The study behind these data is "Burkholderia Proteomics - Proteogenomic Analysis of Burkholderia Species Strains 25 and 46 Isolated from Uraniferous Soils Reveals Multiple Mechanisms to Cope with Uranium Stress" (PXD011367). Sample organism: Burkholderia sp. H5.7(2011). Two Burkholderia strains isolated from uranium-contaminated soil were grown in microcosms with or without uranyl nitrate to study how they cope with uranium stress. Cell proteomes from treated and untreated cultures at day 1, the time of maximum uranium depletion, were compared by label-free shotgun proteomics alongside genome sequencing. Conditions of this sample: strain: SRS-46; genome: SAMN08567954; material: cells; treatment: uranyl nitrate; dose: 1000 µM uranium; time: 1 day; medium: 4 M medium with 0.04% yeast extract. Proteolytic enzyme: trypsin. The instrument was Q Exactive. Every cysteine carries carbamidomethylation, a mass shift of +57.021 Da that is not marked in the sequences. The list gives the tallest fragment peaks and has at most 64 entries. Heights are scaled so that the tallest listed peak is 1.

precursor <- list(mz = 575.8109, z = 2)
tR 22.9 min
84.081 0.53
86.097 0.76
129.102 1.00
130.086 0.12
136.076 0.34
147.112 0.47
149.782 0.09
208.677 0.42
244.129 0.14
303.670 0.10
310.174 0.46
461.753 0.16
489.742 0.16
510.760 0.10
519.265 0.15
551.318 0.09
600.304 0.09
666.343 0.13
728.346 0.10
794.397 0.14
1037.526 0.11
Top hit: IDKQDQIYK [confident, 99%]
Modifications: none
Chemical formula: C51H83N13O17
Intensity explained: 86%
Backbone bonds with an ion: 8 of 8
Residues the ladder does not order: none
Fragment matches:
| m/z | ion |
|---|---|
| 147.112 | y1 |
| 310.174 | y2 |
| 551.318 | y4 |
| 666.343 | y5 |
| 794.397 | y6 |
| 461.753 | y7++ |
| 1037.526 | y8 |
| 519.265 | y8++ |
| 600.304 | b5 |
| 728.346 | b6 |
| 129.102 | y1-H2O |
| 130.086 | y1-NH3 |
| 510.760 | y8-NH3++ |
| 244.129 | internal DK |
| 84.081 | immonium K-NH3 |
| 86.097 | immonium L/I |
| 136.076 | immonium Y |